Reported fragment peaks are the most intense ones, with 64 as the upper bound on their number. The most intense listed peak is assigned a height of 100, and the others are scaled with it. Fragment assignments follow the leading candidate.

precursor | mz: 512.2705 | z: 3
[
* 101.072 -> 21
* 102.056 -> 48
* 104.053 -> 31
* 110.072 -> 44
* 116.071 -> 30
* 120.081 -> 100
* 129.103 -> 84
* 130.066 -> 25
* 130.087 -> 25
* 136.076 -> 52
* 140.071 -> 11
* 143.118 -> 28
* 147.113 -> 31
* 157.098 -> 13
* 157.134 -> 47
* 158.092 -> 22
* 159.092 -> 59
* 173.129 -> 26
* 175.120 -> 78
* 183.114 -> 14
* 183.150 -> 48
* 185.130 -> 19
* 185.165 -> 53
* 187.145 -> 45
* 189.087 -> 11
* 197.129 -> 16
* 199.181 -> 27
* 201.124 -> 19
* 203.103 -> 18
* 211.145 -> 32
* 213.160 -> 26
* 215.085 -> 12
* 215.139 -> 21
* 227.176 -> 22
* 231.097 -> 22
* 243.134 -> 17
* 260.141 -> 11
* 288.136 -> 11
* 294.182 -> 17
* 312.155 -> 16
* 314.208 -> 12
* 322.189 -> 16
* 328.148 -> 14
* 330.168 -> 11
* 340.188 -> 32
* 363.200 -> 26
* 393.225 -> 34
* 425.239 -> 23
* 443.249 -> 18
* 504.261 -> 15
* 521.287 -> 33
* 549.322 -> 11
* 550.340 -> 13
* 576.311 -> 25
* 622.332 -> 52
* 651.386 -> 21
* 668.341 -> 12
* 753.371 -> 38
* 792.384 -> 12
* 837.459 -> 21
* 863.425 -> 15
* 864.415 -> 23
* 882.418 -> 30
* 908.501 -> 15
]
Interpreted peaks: y1 = 175.120; y2 = 322.189; y3 = 393.225; y4 = 521.287; y5 = 622.332; y6 = 753.371; y7 = 882.418; b2 = 213.160; b3 = 314.208; b4 = 443.249; y1-17 = 158.092; y4-17 = 504.261; y7-18 = 864.415; b4-18 = 425.239; a2 = 185.165; internal VTE-18 = 312.155; internal TEP = 328.148; internal VTE = 330.168; internal EPL = 340.188; immonium Q = 101.072; immonium E = 102.056; immonium M = 104.053; immonium F = 120.081
Proposed peptide: IVTEPLEMTQAFR
Reliability: very strong
Not ruled out: none found
Modified residues: none
Formula: C68H111N17O21S
Theoretical neutral mass: 1533.7861 Da
Precursor mass error: +2.3 ppm
Explained intensity: 42%
From protein: NADH-ubiquinone oxidoreductase 30.4 kDa subunit, mitochondrial (nuo-31, P23710)
Location: 233-245
Neutral mass: 1533.790 Da

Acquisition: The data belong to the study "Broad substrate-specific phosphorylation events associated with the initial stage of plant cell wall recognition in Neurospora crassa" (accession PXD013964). The sample derives from Neurospora crassa. Sample details: strain: FGSC 2489; genotype: wild type; medium: Vogel's salts, pre-grown on 2% sucrose; treatment: cellobiose; dose: 0.5%; time: 2 minute. Protease used: trypsin. Instrument of acquisition: Q Exactive.